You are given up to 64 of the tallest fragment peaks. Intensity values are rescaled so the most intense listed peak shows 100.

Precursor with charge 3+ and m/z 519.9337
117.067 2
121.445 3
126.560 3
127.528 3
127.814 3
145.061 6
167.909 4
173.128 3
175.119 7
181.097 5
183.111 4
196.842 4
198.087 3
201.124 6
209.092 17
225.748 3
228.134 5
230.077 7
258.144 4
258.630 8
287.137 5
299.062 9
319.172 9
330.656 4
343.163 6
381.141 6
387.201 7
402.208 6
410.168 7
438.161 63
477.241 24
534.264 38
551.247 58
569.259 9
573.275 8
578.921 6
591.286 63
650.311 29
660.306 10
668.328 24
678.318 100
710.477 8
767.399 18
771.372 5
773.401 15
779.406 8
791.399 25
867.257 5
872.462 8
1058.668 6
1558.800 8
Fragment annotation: y1 = 175.119 | y3 = 319.172 | y5 = 477.241 | y6 = 534.264 | y7 = 591.286 | y8 = 678.318 | y9 = 791.399 | b6 = 569.259 | b7 = 668.328 | b8 = 767.399 | y4-H2O = 402.208 | y6-H2O++ = 258.630 | y7-H2O = 573.275 | y7-H2O++ = 287.137 | y8-H2O = 660.306 | y8-H2O++ = 330.656 | y9-H2O = 773.401 | y9-H2O++ = 387.201 | y10-H2O = 872.462 | b2-H2O = 209.092 | b4-H2O = 381.141 | b5-H2O = 438.161 | b6-H2O = 551.247 | b7-H2O = 650.311 | internal-SG-CO = 117.067 | internal-SG = 145.061 | internal-LS-CO = 173.128 | internal-LS-H2O = 183.111 | internal-LS = 201.124 | internal-GGL = 228.134 | internal-DGG = 230.077 | internal-LSG = 258.144 | internal-DGGL = 343.163
Best hit: EPDGGLVVLSGGGTSGR
Certainty: secure
Modified residues: none; Chemical formula: C64H108N20O25; Calculated monoisotopic mass: 1556.7794 Da; Error: -0.1 ppm; Share of listed intensity explained: 86%; Protein's organism: Homo sapiens; Precursor neutral mass: 1556.779 Da; Order not shown by the fragments: E1-L6, G13-T14, S15-G16

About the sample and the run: Organism(s): Homo sapiens. Proteolysis was carried out with trypsin. Acquired with HCD fragmentation.